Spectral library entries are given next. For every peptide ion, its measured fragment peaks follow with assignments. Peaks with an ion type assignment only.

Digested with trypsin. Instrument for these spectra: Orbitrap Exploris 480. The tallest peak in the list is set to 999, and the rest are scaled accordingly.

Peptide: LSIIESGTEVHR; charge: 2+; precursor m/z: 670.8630
- 173.129; I=63 <a2>
- 175.119; I=77 <y1>
- 201.123; I=161 <b2>
- 296.197; I=285 <b3-H2O>
- 314.207; I=72 <b3>
- 411.247; I=48 <y3>
- 641.338; I=39 <y5>
- 698.359; I=234 <y6>
- 785.389; I=674 <y7>
- 896.419; I=146 <y8-H2O>
- 914.433; I=999 <y8>
- 1027.516; I=734 <y9>
- 1140.600; I=132 <y10>
- 1227.632; I=36 <y11>
Estimated confidence: 99%